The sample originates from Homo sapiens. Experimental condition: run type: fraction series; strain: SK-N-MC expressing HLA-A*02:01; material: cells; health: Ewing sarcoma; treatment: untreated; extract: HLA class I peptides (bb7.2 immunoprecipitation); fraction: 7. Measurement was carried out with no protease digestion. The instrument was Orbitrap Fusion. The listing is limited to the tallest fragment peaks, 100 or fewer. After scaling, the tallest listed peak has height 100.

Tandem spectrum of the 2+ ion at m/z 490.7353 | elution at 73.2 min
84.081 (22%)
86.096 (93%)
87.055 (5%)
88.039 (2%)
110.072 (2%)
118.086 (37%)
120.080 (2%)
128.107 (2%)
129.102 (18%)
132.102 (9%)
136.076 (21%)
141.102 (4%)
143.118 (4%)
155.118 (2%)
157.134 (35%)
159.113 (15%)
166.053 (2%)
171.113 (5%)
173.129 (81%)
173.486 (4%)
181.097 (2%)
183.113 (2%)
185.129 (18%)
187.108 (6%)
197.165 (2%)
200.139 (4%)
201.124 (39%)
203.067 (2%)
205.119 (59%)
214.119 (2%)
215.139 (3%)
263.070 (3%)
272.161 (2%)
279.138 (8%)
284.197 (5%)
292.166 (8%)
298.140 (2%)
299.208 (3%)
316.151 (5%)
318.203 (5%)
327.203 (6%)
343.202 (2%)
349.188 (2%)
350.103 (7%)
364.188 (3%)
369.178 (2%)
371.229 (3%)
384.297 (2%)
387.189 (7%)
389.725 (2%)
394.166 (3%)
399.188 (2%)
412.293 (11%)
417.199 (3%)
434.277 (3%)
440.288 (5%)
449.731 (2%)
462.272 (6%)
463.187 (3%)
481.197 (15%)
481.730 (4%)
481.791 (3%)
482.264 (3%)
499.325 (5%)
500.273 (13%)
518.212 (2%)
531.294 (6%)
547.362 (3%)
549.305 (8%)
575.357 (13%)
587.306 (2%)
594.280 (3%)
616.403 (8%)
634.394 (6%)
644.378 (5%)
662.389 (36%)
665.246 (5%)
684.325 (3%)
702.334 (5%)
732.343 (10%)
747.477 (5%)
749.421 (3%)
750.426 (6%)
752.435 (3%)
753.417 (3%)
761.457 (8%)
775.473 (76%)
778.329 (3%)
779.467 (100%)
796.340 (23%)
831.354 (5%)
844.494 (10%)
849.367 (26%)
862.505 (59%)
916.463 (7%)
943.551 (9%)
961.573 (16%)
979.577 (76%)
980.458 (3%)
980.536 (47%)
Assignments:
132.10  y1 +L
279.14  y2 +M(+15.99)
394.17  y3 +D
481.20  y4 +S
594.28  y5 +I
796.34  y7 +SD
185.13  b2 +AL
272.16  b3 +S
387.19  b4 +D
500.27  b5 +I
587.31  b6 +S
702.33  b7 +D
849.37  b8 +M(+15.99)
215.14  y2-CH4SO
417.20  y4-CH4SO
463.19  y4-H2O
732.34  y7-CH4SO
778.33  y7-H2O
369.18  b4-H2O
482.26  b5-H2O
684.33  b7-H2O
831.35  b8-H2O
157.13  a2
481.73  prec-H2O^2
980.46  prec
298.14  internal LSD-H2O
316.15  internal LSD
350.10  internal SDM(+15.99)
86.10  imm L/I
88.04  imm D
Candidates, best first:
* ALSDISDM(+15.99)L, probability 99%
Molecular formula: C40H69N9O17S; Calculated mass: 979.4532 Da; Explained intensity: 25%; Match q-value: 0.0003; Source protein: Teashirt homolog 3 (TSHZ3, Q63HK5); Protein positions: 843-851; Organism: Homo sapiens
Likely co-fragmented peptide: SLYKGLLSV, charge 2, m/z 490.30; its peaks: y1 118.09, b2 201.12, y2 205.12, y3 318.20, b3 364.19, b5 549.31, y6 616.40, b6 662.39, b7 775.47, y7 779.47, b8 862.51